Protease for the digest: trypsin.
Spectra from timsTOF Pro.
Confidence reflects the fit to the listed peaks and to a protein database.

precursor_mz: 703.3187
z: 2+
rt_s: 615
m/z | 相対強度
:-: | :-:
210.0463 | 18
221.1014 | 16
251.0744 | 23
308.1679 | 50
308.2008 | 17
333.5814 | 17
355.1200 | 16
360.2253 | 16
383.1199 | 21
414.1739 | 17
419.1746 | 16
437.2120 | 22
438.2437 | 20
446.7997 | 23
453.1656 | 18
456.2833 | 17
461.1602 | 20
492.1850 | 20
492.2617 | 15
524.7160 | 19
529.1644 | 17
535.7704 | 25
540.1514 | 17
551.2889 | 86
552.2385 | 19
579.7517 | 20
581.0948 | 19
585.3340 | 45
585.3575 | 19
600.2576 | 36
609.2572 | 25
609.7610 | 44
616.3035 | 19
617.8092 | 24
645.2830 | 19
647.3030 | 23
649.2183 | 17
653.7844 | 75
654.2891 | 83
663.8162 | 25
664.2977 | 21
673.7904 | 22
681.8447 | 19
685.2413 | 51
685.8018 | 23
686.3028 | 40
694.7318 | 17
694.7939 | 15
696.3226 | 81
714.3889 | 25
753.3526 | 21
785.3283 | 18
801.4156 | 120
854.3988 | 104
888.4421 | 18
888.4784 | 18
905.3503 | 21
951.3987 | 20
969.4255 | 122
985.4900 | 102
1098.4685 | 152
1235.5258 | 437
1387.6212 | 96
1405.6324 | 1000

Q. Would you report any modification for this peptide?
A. No modification to report.

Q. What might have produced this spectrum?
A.
* VAHEDTSDSAAFR | 99%

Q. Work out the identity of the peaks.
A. y5 at 551.2889 | y7 at 753.3526 | y8 at 854.3988 | y9 at 969.4255 | y10 at 1098.4685 | y11 at 1235.5258 | y12^2 at 653.7844 | b3 at 308.1679 | b4 at 437.2120 | b5 at 552.2385 | y11-H2O^2 at 609.2572 | y11-NH3^2 at 609.7610 | b8-H2O^2 at 419.1746 | prec at 1405.6324 | y12^2+i at 654.2891

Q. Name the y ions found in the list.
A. y5, y7, y8, y9, y10, y11 and y12.

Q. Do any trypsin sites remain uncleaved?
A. No site was missed.

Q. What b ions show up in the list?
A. b3, b4 and b5.

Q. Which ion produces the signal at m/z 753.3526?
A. m/z 753.3526 = y7; the last 7 residues (SDSAAFR), charge 1+.